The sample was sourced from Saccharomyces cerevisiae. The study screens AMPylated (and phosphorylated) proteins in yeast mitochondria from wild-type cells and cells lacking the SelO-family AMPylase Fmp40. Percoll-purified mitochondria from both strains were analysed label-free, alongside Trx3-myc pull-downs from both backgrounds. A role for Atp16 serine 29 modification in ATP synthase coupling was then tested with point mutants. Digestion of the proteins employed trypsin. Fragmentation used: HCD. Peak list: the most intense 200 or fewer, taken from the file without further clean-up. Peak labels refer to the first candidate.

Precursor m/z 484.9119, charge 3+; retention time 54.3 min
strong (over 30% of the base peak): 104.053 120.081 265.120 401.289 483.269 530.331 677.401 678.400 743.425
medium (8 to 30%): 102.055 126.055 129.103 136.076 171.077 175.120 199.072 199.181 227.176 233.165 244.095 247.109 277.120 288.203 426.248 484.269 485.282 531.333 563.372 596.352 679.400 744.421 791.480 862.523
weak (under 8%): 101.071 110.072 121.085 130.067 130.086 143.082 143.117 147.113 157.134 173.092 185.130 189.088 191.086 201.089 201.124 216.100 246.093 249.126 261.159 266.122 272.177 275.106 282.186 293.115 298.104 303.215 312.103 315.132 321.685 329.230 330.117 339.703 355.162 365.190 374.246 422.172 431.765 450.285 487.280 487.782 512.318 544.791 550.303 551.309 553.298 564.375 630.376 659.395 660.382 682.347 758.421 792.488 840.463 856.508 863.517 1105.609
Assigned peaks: 147.113 y1 +K; 303.215 y2 +R; 450.285 y3 +F; 563.372 y4 +I; 282.186 y4²⁺; 339.703 y5²⁺ +D; 791.480 y6 +L; 862.523 y7 +A; 431.765 y7²⁺; 1105.609 y9 +NE; 553.298 y9²⁺; 129.103 y1-H2O; 130.086 y1-NH3; 660.382 y5-H2O; 487.280 y8-H2O²⁺; 544.791 y9-NH3²⁺; 199.072 b2-H2O; 330.117 b3-H2O; 102.055 a1; 189.088 a2; 315.132 int. NEA; 104.053 immonium M; 120.081 immonium F; 121.085 immonium F+i; 487.782 y8-H2O²⁺+i; 564.375 y4+i; 792.488 y6+i
Sequence: ESMNEALDIFRK
Probability correct: 0.99
Monoisotopic mass: 1451.7079 Da | Precursor error: +4.1 ppm | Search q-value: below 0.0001 | Source protein: Arginine--tRNA ligase, mitochondrial (MSR1, P38714) | Protein positions: 336-347 | Protein's organism: Saccharomyces cerevisiae | Observed mass: 1451.714 Da
Likely also present: ILFIGPPGR (2+), giving 175.120 y1; 227.176 b2; 374.246 b3; 426.248 y4; 483.269 y5; 596.352 y6; 743.425 y7; 856.508 y8